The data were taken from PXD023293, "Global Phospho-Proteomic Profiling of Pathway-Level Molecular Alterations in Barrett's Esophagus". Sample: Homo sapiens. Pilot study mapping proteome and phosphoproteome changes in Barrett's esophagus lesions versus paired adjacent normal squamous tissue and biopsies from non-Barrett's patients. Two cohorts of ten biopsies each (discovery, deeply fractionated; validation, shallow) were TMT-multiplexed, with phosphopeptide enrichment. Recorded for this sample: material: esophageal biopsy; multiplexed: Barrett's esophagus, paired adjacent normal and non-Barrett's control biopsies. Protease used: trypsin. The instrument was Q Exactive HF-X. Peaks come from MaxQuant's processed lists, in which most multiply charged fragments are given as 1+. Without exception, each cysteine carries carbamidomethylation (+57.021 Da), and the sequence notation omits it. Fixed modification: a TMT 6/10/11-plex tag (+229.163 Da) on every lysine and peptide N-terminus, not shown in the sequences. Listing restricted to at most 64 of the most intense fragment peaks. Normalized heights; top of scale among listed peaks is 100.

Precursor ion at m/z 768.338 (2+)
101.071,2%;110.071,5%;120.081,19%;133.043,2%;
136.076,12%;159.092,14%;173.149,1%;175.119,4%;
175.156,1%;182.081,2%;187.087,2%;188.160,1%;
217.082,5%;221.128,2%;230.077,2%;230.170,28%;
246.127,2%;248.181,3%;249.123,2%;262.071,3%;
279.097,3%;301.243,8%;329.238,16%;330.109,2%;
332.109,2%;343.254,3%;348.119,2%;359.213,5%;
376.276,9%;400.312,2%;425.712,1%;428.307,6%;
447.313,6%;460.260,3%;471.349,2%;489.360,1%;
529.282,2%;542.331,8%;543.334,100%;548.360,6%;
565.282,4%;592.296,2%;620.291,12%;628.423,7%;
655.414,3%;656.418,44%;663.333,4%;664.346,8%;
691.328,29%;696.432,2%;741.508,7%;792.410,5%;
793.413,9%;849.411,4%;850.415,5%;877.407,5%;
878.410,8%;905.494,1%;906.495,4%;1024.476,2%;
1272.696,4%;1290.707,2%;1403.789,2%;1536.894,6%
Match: ETCAWFTDNY (prob. 99%)
Modified residues: only the fixed ones
Chemical formula: C66[13C]4H95N14[15N]O22S
Theoretical neutral mass: 1534.6601 Da
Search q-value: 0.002
Neutral mass: 1534.661 Da
Cleavage: one end was not made by the enzyme
Residues the ladder does not order: T7-N9
Peaks accounted for:
101.071,2% (unassigned);110.071,5% (unassigned);120.081,19% (Imm-F);133.043,2% (Imm-C(cam));
136.076,12% (Imm-Y);159.092,14% (Imm-W);173.149,1% (unassigned);175.119,4% (unassigned);
175.156,1% (unassigned);182.081,2% (y1);187.087,2% (unassigned);188.160,1% (unassigned);
217.082,5% (unassigned);221.128,2% (unassigned);230.077,2% (unassigned);230.170,28% (intact tag);
246.127,2% (unassigned);248.181,3% (unassigned);249.123,2% (unassigned);262.071,3% (unassigned);
279.097,3% (y2-NH3);301.243,8% (unassigned);329.238,16% (unassigned);330.109,2% (unassigned);
332.109,2% (unassigned);343.254,3% (unassigned);348.119,2% (unassigned);359.213,5% (b1);
376.276,9% (unassigned);400.312,2% (unassigned);425.712,1% (unassigned);428.307,6% (unassigned);
447.313,6% (unassigned);460.260,3% (b2);471.349,2% (unassigned);489.360,1% (unassigned);
529.282,2% (unassigned);542.331,8% (unassigned);543.334,100% (unassigned);548.360,6% (unassigned);
565.282,4% (unassigned);592.296,2% (a3);620.291,12% (b3);628.423,7% (unassigned);
655.414,3% (unassigned);656.418,44% (unassigned);663.333,4% (a4);664.346,8% (unassigned);
691.328,29% (b4);696.432,2% (unassigned);741.508,7% (unassigned);792.410,5% (unassigned);
793.413,9% (unassigned);849.411,4% (a5);850.415,5% (unassigned);877.407,5% (b5);
878.410,8% (unassigned);905.494,1% (unassigned);906.495,4% (unassigned);1024.476,2% (b6);
1272.696,4% (unassigned);1290.707,2% (unassigned);1403.789,2% (unassigned);1536.894,6% (unassigned)